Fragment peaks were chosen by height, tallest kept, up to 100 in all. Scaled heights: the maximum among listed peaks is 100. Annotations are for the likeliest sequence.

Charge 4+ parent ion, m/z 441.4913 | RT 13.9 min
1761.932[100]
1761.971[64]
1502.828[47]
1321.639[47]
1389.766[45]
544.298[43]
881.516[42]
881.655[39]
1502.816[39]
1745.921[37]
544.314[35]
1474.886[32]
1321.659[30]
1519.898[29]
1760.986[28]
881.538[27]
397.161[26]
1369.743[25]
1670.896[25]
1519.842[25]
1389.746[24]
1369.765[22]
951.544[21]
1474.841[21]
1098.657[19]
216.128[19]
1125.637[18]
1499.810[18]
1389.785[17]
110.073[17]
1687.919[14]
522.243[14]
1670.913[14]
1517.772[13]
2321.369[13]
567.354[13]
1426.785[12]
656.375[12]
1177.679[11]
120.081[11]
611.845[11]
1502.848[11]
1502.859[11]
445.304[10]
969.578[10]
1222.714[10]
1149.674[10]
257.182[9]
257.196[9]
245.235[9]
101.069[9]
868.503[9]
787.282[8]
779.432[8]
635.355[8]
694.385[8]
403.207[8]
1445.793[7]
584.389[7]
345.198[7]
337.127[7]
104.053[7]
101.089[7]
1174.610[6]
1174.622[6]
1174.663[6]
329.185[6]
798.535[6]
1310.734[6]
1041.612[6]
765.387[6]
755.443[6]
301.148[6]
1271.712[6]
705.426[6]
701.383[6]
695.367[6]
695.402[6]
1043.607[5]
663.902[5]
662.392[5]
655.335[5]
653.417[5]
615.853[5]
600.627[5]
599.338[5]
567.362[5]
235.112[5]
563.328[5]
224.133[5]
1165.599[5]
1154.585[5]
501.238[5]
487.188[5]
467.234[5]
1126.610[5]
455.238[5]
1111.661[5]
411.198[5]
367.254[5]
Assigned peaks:
* 216.13 = b2
* 656.38 = b5
* 755.44 = b6
* 868.50 = b7
* 1111.66 = b9
* 1389.75 = b11
* 695.37 = b11^2
* 1502.83 = b12
* 544.30 = b13^3
* 1687.92 = b14
* 563.33 = b14^3
* 765.39 = y13-H2O^2
* 345.20 = b3-H2O
* 1670.90 = b14-NH3
* 1474.84 = a12
* 101.07 = imm(Q)
* 104.05 = imm(M)
* 110.07 = imm(H)
* 120.08 = imm(F)
Candidates:
  SKFHRVIKDFMIQGG - very high, 98%
Theoretical neutral mass: 1761.9348 Da; Mass error: +0.7 ppm; Share of listed intensity explained: 19%

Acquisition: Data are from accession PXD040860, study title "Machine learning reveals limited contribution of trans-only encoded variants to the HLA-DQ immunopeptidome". The sample comes from Homo sapiens. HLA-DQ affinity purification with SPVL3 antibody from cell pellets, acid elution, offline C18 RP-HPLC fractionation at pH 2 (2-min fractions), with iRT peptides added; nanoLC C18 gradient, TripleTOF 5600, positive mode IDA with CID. Conditions of this sample: run type: fraction series; strain: IHW09063; material: HLA-homozygous B lymphoblastoid cells; medium: RPMI with 15% fetal bovine serum and sodium pyruvate; extract: HLA-DQ-bound peptides (SPVL3 antibody affinity eluate); fraction: RP-HPLC fraction 21. No digest: the peptides were measured without adding a protease. What were the spectra measured on? TripleTOF 5600.